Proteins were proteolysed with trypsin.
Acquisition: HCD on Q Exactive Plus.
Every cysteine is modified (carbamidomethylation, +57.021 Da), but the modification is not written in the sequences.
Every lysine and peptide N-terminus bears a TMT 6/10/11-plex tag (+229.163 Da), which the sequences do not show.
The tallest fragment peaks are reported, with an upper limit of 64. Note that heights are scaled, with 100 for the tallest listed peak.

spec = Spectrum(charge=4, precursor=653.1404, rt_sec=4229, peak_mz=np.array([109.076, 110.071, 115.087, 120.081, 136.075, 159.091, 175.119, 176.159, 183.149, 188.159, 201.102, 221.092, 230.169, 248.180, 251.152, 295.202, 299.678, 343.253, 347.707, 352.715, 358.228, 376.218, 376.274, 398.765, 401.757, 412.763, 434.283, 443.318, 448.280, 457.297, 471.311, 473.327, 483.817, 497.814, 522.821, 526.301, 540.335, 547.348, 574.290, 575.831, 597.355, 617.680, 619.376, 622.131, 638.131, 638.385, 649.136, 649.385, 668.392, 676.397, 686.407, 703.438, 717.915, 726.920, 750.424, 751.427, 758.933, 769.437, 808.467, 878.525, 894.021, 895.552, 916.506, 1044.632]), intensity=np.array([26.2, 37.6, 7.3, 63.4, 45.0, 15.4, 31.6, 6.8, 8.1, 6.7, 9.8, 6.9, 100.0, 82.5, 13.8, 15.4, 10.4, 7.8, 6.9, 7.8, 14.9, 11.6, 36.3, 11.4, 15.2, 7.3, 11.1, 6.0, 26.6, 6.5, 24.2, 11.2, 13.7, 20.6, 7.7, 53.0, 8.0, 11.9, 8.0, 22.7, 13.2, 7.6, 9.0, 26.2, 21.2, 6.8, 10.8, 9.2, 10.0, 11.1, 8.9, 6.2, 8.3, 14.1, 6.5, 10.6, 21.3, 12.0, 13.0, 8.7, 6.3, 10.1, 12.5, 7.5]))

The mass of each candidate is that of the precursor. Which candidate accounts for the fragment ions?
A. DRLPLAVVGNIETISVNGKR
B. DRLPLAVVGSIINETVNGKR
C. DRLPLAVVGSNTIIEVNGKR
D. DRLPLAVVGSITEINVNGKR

The answer is C. b and y ions that find a matching peak: 12 for A, 13 for B, 17 for C and 13 for D.

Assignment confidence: 99%
Ion assignments:
230.17 intact tag
175.12 y1+
448.28 b6++
758.93 y12++
497.81 b7++
295.20 y3++
401.76 y5++
726.92 b12++
251.15 b2++
597.36 b3-NH3+
808.47 y13++
547.35 b8++
676.40 b11++
895.55 b6+
619.38 b10++
686.41 y4-NH3+
878.53 b6-NH3+
717.92 b12-H2O++
522.82 y7++
1044.63 y7+
412.76 b5++
347.71 b4-NH3++
750.42 y12-NH3++
703.44 y4+